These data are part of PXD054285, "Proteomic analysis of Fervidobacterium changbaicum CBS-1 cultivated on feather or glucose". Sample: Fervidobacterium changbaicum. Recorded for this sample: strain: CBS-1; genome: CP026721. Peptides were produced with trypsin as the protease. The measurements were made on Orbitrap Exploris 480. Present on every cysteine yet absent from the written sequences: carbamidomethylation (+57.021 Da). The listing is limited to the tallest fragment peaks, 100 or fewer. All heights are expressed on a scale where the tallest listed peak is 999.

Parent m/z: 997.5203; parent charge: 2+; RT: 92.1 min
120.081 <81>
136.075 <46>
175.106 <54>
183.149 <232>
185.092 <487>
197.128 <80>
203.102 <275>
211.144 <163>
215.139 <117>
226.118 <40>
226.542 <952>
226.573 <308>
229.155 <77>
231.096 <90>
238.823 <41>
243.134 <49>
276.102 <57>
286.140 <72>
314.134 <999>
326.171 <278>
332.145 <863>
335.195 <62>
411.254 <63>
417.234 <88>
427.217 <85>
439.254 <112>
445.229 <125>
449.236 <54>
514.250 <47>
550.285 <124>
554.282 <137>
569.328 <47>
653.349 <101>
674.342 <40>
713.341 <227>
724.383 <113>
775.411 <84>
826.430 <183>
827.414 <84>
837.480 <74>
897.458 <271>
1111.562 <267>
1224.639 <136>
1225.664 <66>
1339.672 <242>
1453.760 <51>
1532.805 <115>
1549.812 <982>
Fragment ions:
mz,ion
136.075,imm. Y
175.106,a2
183.149,int(IP-CO)
185.092,b2-H2O
203.102,b2
211.144,int(IP)
215.139,int(EI-CO)
231.096,int(TE)
243.134,int(EI)
286.140,int(DVA)
314.134,b3-H2O
326.171,int(PID)
332.145,b3
335.195,y3
417.234,a4
427.217,b4-H2O
439.254,int(IPID)
445.229,b4
449.236,y4
550.285,y5
554.282,int(PIDID)
653.349,int(PIDIDV)
713.341,y6
775.411,y14++
826.430,y7
897.458,y8
1111.562,y10
1224.639,y11
1339.672,y12
1532.805,y14-NH3
1549.812,y14
Top hit: TTEIPIDIDVALYTNSTK
ID confidence: almost certain
Other contenders: n/a
Precursor error: +0.2 ppm
Taxon: Fervidobacterium changbaicum
Neutral mass: 1993.026 Da
Order not shown by the fragments: P5-I6, D9-V10, S16-K18